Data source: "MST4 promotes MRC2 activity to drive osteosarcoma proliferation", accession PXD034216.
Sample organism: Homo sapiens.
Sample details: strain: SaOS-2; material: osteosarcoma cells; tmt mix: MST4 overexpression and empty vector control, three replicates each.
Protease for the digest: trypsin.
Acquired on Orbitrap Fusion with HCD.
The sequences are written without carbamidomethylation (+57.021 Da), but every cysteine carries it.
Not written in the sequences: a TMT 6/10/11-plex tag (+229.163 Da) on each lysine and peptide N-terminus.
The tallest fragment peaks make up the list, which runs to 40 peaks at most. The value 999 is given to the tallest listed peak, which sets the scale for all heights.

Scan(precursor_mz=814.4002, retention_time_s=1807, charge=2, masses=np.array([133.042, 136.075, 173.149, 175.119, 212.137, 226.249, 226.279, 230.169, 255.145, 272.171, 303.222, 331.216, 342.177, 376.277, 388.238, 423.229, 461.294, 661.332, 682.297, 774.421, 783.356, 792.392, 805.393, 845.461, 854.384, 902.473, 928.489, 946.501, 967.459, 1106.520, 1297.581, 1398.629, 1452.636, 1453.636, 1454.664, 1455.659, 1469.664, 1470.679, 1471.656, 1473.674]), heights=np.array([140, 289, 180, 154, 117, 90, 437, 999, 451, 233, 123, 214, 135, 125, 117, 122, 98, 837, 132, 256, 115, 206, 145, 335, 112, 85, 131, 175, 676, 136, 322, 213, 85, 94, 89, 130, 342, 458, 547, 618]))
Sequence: TGTGDIATCYSPR
Certainty: very high, 99%
Competing matches: none
Mods: only the fixed ones
Bond coverage: 9 of 12
Source protein: Rho guanine nucleotide exchange factor 12 (ARHGEF12, Q9NZN5)
Position in protein: 1317-1329
Order not shown by the fragments: T3-D5, Y10-S11
Peak assignments: 230.169 [whole tag], 661.332 [b5], 967.459 [y8], 255.145 [y2-NH3], 845.461 [b7], 1297.581 [y12], 136.075 [imm. Y], 774.421 [b6], 272.171 [y2], 331.216 [b1], 946.501 [b8], 175.119 [y1], 805.393 [parent-H2O++], 133.042 [imm. C(cam)], 1106.520 [b9], 342.177 [y3-NH3], 682.297 [y5], 928.489 [b8-H2O], 303.222 [a1], 388.238 [b2], 854.384 [y7], 461.294 [a3]